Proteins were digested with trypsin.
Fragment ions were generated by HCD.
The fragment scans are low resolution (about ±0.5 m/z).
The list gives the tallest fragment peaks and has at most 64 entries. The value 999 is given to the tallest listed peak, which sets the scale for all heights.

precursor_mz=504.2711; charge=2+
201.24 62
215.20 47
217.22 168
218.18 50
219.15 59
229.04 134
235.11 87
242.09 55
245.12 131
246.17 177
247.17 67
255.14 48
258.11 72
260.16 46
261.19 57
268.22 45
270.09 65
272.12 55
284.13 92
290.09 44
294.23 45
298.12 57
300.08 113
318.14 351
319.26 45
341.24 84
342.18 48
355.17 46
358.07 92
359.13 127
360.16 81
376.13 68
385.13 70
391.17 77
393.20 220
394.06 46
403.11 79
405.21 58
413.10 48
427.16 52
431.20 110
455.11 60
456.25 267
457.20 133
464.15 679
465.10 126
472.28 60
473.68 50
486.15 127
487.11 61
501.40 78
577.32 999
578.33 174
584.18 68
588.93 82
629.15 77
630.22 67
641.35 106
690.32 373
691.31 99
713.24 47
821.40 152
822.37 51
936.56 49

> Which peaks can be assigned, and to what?
246.17 is y2+ +AR, 393.20 is y3+ +F, 464.15 is y4+ +A, 577.32 is y5+ +L, 690.32 is y6+ +L, 821.40 is y7+ +M, 936.56 is y8+ +D, 318.14 is b3+ +ADM, 431.20 is b4+ +L, 229.04 is y2-NH3+, 376.13 is y3-NH3+, 300.08 is b3-H2O+, 413.10 is b4-H2O+, 290.09 is a3+, 394.06 is y3+ M+1, 465.10 is y4+ M+1, 578.33 is y5+ M+1, 691.31 is y6+ M+1, 822.37 is y7+ M+1

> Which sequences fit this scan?
ADMLLAFAR
Certainty: very strong, 99%
Other possibilities: n/a

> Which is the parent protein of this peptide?
Putative adenine deaminase YerA (yerA, O34909), residues 478 to 486.

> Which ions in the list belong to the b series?
b3 and b4.

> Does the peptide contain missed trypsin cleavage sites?
It has none.